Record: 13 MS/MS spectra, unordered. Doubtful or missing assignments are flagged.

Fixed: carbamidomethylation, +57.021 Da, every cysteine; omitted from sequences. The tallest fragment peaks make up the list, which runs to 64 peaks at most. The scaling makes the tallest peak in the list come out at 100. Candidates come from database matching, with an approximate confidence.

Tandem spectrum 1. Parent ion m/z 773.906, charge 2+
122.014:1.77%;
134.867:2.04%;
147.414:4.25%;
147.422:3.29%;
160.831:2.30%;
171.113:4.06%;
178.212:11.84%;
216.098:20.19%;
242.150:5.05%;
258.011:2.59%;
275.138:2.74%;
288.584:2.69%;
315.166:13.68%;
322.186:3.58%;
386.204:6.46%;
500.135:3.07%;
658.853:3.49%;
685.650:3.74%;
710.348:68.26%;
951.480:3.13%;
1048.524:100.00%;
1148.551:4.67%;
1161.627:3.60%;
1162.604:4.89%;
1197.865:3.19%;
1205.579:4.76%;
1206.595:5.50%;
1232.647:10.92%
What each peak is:
  1048.524 y9
  216.098 b2
  315.166 b3
  1232.647 y11
  386.204 b4
  171.113 VA internal
  322.186 y2
  951.480 y8
Interpretation: SQVALPAQGMIEFR
Conf.: high, 90%
Alternatives: none
Modifications: none | Molecular formula: C68H111N19O20S | Calculated mass: 1545.7973 Da | Order not fixed by the main ion series: S1-Q2, A7-E12, F13-R14

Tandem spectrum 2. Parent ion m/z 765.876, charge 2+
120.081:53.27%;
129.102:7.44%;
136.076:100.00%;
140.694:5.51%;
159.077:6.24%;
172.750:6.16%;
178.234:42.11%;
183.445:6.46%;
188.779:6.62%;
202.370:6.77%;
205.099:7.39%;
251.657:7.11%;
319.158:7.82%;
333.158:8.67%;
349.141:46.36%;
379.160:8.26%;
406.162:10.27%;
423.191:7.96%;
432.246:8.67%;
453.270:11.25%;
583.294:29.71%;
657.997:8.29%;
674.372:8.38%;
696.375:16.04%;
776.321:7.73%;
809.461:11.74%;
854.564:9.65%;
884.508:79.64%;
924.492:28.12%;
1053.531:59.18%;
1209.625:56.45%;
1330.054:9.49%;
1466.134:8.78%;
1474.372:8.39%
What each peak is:
  136.076 imm(Y)
  1053.531 y9
  1209.625 y11
  120.081 imm(F)
  583.294 y5
  924.492 y8
  696.375 y6
  809.461 y7
  379.160 b4
  129.102 y1-H2O
  159.077 b2
Interpretation: TGYGVEDLISAMFK
Conf.: very high, 99%
Alternatives: none
Modifications: none | Molecular formula: C69H107N15O22S | Calculated mass: 1529.7436 Da | Organism: Trichoplusia ni | Order not fixed by the main ion series: T1-G2, S10-K14

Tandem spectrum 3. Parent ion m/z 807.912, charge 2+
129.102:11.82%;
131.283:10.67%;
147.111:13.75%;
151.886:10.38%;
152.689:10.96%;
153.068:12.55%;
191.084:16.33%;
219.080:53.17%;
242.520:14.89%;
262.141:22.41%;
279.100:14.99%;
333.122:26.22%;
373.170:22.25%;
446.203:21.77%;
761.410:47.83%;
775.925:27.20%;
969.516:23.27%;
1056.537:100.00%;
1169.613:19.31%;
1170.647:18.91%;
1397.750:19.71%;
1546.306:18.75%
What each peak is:
  1056.537 y10
  219.080 b2
  761.410 y7
  333.122 b3
  969.516 y9
  262.141 y2
  373.170 y3-H2O
  446.203 b4
  1169.613 y11
  191.084 a2
  147.111 y1
  129.102 y1-H2O
Interpretation: M[+15.9949]ANLLSHASGILEDK
Conf.: very high, 99%
Alternatives: none
Modifications: oxidation on M1 | Molecular formula: C68H115N19O24S | Calculated mass: 1613.8083 Da | Organism: Trichoplusia ni | Order not fixed by the main ion series: M1-A2, H7-A8, S9-E13

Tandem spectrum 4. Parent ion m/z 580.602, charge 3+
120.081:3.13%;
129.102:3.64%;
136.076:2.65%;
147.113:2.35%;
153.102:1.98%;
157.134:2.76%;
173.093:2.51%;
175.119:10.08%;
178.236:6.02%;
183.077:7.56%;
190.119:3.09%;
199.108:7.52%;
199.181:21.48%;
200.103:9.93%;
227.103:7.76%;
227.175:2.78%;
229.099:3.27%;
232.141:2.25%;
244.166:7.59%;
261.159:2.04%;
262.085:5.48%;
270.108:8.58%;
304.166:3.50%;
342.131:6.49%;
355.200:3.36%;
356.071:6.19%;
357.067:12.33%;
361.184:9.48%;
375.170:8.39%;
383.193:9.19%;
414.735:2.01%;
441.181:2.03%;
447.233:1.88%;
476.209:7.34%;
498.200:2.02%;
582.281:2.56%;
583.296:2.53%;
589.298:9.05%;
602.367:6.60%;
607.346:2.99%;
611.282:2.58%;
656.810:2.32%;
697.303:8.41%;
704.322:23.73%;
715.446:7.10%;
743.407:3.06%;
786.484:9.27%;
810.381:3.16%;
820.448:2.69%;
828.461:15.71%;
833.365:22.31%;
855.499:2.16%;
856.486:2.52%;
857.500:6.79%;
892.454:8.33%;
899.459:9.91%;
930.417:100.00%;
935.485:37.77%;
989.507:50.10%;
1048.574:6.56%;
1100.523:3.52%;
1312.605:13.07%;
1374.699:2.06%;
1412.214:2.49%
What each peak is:
  930.417 y8
  704.322 y6
  833.365 y7
  1312.605 y12
  175.119 y1
  200.103 b2
  361.184 y3
  383.193 PDGL internal
  589.298 y5
  270.108 PDG internal
  697.303 b7
  227.103 PE internal
  183.077 b2-NH3
  199.108 PE-CO internal
  476.209 y4
  342.131 PED internal
  1100.523 y10
  229.099 PM internal
  810.381 b8
  656.810 y12^2
  232.141 y2
  441.181 PMPD internal
  498.200 PMPDG internal
Interpretation: AQPMPDGLPEDIDEGR
Conf.: very high, 99%
Alternatives: none
Modifications: none | Molecular formula: C72H114N20O28S | Calculated mass: 1738.7832 Da | Order not fixed by the main ion series: A1-Q2, P3-M4, P5-D6

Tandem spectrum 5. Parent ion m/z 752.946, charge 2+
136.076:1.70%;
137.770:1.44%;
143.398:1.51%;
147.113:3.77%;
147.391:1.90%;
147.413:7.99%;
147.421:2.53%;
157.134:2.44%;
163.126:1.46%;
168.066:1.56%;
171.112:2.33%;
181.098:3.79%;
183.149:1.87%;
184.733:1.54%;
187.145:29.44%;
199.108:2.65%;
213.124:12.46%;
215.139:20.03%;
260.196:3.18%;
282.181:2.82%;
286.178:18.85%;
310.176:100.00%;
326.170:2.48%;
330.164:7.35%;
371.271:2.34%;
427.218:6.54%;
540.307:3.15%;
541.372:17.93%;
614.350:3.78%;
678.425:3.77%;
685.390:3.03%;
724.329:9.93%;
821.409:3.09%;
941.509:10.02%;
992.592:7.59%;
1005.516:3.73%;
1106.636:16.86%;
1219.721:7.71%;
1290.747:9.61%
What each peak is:
  187.145 a2
  215.139 b2
  286.178 b3
  541.372 y5
  1106.636 y10
  1290.747 y12
  1219.721 y11
  992.592 y9
  614.350 b12-H2O^2
  147.113 y1
  678.425 y6
  260.196 y2
  282.181 PAI internal
Interpretation: TIAINSNLHPAIIK
Conf.: very high, 99%
Alternatives: none
Modifications: none | Molecular formula: C68H117N19O19 | Calculated mass: 1503.8773 Da | Organism: Trichoplusia ni | Order not fixed by the main ion series: T1-I2, S6-L8, P10-I12

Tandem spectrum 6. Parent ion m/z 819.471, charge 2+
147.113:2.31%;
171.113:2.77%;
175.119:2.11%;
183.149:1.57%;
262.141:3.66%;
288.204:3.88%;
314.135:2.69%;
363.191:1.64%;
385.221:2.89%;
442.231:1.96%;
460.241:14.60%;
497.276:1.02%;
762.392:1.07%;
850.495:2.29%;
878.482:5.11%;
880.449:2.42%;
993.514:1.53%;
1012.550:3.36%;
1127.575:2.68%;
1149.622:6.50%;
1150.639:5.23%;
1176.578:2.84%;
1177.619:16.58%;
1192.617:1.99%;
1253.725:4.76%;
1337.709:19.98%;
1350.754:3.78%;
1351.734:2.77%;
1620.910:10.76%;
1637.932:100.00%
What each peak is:
  1637.932 precursor
  1253.725 y12
  288.204 y2
  1350.754 b13
  385.221 b3
  1351.734 y13-NH3
  175.119 y1
  497.276 y4-NH3
Interpretation: RLDNGALLLASPEIR
Conf.: low, 60%
Alternatives: none

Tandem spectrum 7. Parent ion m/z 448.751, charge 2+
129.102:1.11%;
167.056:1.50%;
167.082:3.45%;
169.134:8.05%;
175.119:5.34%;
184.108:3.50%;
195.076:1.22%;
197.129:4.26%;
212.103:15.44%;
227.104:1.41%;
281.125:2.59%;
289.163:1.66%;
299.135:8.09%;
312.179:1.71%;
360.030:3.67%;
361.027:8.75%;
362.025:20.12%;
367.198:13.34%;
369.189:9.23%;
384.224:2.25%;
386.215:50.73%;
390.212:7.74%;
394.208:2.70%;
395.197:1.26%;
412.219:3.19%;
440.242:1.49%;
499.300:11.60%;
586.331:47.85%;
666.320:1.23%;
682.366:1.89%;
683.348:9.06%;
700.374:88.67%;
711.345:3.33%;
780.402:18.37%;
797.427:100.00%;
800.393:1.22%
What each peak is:
  797.427 y7
  700.374 y6
  386.215 y3
  586.331 y5
  780.402 y7-NH3
  212.103 PN internal
  499.300 y4
  369.189 y3-NH3
  683.348 y6-NH3
  299.135 PNS internal
  169.134 a2
  390.212 y7-H2O^2
  175.119 y1
  197.129 b2
  184.108 PN-CO internal
  412.219 PNSL internal
  281.125 PNS-H2O internal
  682.366 y6-H2O
  289.163 y2
  440.242 precursor-NH3^2
Interpretation: VPNSLPNR
Conf.: very high, 99%
Alternatives: none
Modifications: none | Molecular formula: C38H65N13O12 | Calculated mass: 895.4876 Da | Order not fixed by the main ion series: none

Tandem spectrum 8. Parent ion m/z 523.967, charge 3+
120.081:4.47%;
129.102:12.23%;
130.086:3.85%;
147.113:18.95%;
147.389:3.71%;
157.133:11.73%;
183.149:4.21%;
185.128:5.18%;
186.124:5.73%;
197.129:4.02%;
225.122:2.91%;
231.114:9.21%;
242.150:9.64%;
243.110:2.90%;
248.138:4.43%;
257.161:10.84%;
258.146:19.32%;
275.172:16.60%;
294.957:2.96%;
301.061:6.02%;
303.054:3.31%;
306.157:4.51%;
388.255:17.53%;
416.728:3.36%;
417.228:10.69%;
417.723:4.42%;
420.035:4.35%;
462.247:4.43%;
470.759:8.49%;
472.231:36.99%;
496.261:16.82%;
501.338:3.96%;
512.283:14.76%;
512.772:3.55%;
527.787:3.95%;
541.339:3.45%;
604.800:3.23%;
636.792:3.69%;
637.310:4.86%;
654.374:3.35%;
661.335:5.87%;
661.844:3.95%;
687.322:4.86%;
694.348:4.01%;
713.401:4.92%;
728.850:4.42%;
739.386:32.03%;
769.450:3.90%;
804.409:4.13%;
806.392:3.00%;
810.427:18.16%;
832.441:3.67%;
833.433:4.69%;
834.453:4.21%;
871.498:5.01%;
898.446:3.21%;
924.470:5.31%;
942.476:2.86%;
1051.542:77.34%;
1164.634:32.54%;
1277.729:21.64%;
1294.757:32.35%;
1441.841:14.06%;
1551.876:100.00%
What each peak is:
  1051.542 b10-H2O
  472.231 b4-NH3
  1164.634 b11-H2O
  1294.757 y12
  739.386 b7-NH3
  258.146 y2-NH3
  147.113 y1
  810.427 b8-NH3
  388.255 y3
  275.172 y2
  1441.841 y13
  129.102 y1-H2O
  257.161 y2-H2O
  242.150 QI internal
  924.470 b9-NH3
  871.498 y8
  120.081 imm(F)
  248.138 a2
  462.247 b9-H2O^2
  501.338 y4
  130.086 y1-NH3
  243.110 NQ internal
Interpretation: QFGRPLGANQIIQK
Conf.: very high, 99%
Alternatives: none
Modifications: none | Molecular formula: C70H116N22O19 | Calculated mass: 1568.8787 Da | Organism: Trichoplusia ni | Order not fixed by the main ion series: G3-L6, G7-Q10

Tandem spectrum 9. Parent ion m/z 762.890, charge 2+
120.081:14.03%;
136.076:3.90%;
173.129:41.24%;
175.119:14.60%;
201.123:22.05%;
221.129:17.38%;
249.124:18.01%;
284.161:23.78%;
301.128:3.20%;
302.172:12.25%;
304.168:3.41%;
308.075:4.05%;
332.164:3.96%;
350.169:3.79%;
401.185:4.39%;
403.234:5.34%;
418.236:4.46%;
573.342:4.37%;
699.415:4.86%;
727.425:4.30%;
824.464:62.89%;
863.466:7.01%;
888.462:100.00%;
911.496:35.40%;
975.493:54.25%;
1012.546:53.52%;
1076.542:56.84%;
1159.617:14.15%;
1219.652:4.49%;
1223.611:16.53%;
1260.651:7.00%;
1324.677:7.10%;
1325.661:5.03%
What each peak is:
  888.462 y8
  824.464 y8-CH4SO
  1076.542 y10
  975.493 y9
  1012.546 y10-CH4SO
  173.129 a2
  911.496 y9-CH4SO
  284.161 b3-H2O
  201.123 b2
  249.124 TF internal
  221.129 TF-CO internal
  1223.611 y11
  175.119 y1
  1159.617 y11-CH4SO
  120.081 imm(F)
  302.172 b3
  1260.651 y12-CH4SO
  403.234 y3
  573.342 y5
  332.164 TFT-H2O internal
  350.169 TFT internal
Interpretation: SITFTSPAM[+15.9949]AVIDR
Conf.: very high, 99%
Alternatives: none
Modifications: oxidation on M9 | Molecular formula: C66H109N17O22S | Calculated mass: 1523.7654 Da | Order not fixed by the main ion series: S1-I2, P7-M9, A10-V11, I12-D13

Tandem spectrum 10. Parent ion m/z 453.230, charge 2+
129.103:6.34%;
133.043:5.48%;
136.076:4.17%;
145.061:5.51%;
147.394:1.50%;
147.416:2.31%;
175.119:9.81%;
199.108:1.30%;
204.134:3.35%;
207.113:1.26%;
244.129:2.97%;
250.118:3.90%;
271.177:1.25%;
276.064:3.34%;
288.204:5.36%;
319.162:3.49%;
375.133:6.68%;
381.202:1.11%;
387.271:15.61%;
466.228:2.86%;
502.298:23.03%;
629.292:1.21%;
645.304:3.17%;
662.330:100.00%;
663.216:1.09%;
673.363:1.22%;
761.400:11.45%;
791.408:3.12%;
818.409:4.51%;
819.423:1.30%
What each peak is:
  662.330 y5
  502.298 y4
  387.271 y3
  761.400 y6
  175.119 y1
  375.133 VCD internal
  145.061 b2
  133.043 imm(C(cam))
  288.204 y2
  276.064 CD internal
  645.304 y5-NH3
  244.129 b3
  271.177 y2-NH3
  381.202 y6^2
Interpretation: SGVCDVIR
Conf.: very high, 99%
Alternatives: none
Modifications: only the fixed ones | Molecular formula: C36H64N12O13S | Calculated mass: 904.4437 Da | Organism: Trichoplusia ni | Order not fixed by the main ion series: S1-G2

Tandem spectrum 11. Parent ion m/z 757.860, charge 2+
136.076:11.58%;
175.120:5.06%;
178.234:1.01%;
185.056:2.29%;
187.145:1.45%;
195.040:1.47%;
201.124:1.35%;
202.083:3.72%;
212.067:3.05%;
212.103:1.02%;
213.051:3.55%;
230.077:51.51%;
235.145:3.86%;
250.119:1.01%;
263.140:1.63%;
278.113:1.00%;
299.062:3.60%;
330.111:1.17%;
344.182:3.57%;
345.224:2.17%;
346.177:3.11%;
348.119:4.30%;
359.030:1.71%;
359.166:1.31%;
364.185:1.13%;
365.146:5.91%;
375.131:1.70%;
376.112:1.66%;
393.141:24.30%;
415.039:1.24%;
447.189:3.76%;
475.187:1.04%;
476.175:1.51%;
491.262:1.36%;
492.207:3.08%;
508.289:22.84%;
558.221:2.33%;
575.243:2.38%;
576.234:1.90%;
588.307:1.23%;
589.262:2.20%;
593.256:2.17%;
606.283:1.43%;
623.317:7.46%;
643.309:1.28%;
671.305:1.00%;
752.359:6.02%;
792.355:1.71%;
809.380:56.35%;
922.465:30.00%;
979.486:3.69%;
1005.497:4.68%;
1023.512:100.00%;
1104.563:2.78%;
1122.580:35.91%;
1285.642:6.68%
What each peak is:
  1023.512 y9
  809.380 y7
  230.077 b2
  1122.580 y10
  922.465 y8
  393.141 b3
  508.289 y4
  136.076 imm(Y)
  623.317 y5
  1285.642 y11
  752.359 y6
  365.146 a3
  175.120 y1
  1005.497 y9-H2O
  235.145 YV-CO internal
  202.083 a2
  213.051 b2-NH3
  346.177 YVT-H2O internal
  492.207 b4
  212.067 b2-H2O
  1104.563 y10-H2O
  575.243 b5-H2O
  345.224 y3
  593.256 b5
  576.234 b5-NH3
  792.355 y7-NH3
  375.131 b3-H2O
  376.112 b3-NH3
  263.140 YV internal
  491.262 y4-NH3
  201.124 VT internal
  364.185 YVT internal
  475.187 b4-NH3
  250.119 NY-CO internal
  278.113 NY internal
Interpretation: DNYVTLGEDYGLR
Conf.: very high, 99%
Alternatives: none
Modifications: none | Molecular formula: C66H99N17O24 | Calculated mass: 1513.7049 Da | Organism: Trichoplusia ni | Order not fixed by the main ion series: D1-N2, G11-L12

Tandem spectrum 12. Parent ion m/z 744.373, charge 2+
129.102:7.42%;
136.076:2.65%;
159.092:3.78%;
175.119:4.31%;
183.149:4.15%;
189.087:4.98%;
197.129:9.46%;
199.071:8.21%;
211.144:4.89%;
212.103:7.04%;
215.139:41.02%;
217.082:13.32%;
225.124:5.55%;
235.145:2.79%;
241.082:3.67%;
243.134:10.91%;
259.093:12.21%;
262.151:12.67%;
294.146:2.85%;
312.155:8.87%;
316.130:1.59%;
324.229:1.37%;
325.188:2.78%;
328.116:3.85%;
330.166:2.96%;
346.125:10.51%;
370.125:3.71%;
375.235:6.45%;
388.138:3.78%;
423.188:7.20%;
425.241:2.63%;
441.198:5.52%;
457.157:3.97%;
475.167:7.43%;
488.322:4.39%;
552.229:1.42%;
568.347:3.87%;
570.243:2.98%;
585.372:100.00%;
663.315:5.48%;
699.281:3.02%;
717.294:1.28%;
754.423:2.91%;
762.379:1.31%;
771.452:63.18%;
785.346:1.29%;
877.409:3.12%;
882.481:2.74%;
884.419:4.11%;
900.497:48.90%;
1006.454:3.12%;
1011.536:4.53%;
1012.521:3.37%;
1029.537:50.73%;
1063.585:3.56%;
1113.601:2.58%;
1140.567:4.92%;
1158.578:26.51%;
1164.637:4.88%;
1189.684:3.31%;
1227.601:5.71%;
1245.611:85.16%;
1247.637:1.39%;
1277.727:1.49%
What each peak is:
  585.372 y5
  1245.611 y10
  771.452 y6
  1029.537 y8
  900.497 y7
  215.139 a2
  1158.578 y9
  217.082 SE internal
  262.151 y2
  259.093 EE internal
  243.134 b2
  346.125 SEE internal
  312.155 b3-H2O
  199.071 SE-H2O internal
  475.167 SEEE internal
  375.235 y3
  1227.601 y10-H2O
  225.124 b2-H2O
  441.198 b4-H2O
  189.087 SE-CO internal
  1140.567 y9-H2O
  211.144 PL internal
  1011.536 y8-H2O
  488.322 y4
  175.119 y1
  183.149 PL-CO internal
  568.347 y5-NH3
  328.116 SEE-H2O internal
  159.092 imm(W)
  388.138 EEE internal
  370.125 EEE-H2O internal
  241.082 EE-H2O internal
  699.281 b6-H2O
  570.243 b5-H2O
  330.166 b3
  754.423 y6-NH3
  882.481 y7-H2O
  316.130 EW internal
  324.229 PLL internal
  717.294 b6
Interpretation: ELSEEEWPLLSR
Conf.: very high, 99%
Alternatives: none
Modifications: none | Molecular formula: C66H102N16O23 | Calculated mass: 1486.7304 Da | Organism: Trichoplusia ni | Order not fixed by the main ion series: E1-L2

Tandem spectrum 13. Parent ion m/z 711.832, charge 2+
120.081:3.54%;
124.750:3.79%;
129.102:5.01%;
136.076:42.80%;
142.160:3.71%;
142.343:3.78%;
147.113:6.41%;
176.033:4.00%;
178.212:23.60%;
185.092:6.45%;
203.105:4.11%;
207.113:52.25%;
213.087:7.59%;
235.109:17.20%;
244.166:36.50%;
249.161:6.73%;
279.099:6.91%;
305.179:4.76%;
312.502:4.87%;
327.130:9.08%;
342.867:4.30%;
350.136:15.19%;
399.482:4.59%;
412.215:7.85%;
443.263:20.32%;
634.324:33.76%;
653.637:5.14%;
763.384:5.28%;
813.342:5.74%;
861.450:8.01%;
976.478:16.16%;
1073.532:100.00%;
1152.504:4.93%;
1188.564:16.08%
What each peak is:
  1073.532 y10
  207.113 a2
  136.076 imm(Y)
  244.166 y2
  634.324 y6
  235.109 b2
  976.478 y9
  1188.564 y11
  350.136 b3
  327.130 PDN internal
  861.450 y8
  213.087 DP internal
  279.099 YD internal
  185.092 DP-CO internal
  147.113 y1
  129.102 y1-H2O
Interpretation: AYDPDNISATMPK
Conf.: very high, 99%
Alternatives: none
Modifications: none | Molecular formula: C61H95N15O22S | Calculated mass: 1421.6497 Da | Organism: Trichoplusia ni | Order not fixed by the main ion series: A1-Y2, N6-I7, S8-M11

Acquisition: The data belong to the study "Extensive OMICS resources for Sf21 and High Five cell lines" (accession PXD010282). Species listed for the study: Spodoptera frugiperda and Trichoplusia ni. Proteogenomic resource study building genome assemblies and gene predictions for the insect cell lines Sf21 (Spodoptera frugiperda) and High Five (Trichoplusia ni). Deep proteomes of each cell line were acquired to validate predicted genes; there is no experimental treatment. Cleavage enzyme: trypsin. Charge deconvolution was applied to those fragments whose charge was readable.